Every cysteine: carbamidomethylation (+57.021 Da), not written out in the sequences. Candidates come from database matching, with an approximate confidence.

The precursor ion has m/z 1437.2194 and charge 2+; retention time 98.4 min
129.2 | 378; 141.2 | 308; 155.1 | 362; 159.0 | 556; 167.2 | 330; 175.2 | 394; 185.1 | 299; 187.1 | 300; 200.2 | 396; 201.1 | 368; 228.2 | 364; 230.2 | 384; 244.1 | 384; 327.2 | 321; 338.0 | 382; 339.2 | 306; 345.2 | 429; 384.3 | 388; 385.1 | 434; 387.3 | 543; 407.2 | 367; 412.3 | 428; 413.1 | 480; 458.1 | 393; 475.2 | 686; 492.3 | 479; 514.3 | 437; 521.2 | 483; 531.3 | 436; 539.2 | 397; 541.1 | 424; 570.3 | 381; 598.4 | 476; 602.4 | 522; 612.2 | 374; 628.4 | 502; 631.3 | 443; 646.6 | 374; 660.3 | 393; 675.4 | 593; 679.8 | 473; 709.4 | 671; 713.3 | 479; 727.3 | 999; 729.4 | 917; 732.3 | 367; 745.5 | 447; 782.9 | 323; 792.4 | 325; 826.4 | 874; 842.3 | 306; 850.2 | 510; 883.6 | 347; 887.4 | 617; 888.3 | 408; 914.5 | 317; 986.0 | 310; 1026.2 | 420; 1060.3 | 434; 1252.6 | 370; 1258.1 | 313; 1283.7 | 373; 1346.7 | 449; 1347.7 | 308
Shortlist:
1. TLTGGESVVVATWPEPSGFAPDTVATQR, 0.90
Chemical formula: C127H197N33O43 | Matched intensity: 26% | Cleavages seen: 6 of 27 | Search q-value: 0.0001 | Source protein: Valine--tRNA ligase (valS, I7G5N8) | Protein positions: 710-737 | Neutral mass: 2872.424 Da | Order taken from the database: T1-V8, V9-E15, P16-A20, P21-D22, T23-V24, A25-Q27
Peak annotations:
* 159.0 = imm(W)
* 175.2 = y1
* 187.1 = a2
* 412.3 = b5-H2O
* 475.2 = y4
* 675.4 = y6
* 727.3 = b8-H2O
* 745.5 = b8
* 826.4 = b9-H2O
* 887.4 = y8
* 888.3 = y8 isotope
* 1283.7 = b13-H2O
* 1346.7 = y13
* 1347.7 = y13 isotope

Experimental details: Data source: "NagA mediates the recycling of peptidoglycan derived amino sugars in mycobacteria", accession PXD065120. The sample was sourced from Mycolicibacterium smegmatis. Sample details: material: whole cells; medium: Middlebrook 7H9; time: mid-exponential phase (OD600 0.8); genotype: nagA deletion mutant. Protease for the digest: trypsin. Which instrument? Orbitrap Fusion. The fragment scans are low resolution (about ±0.5 m/z).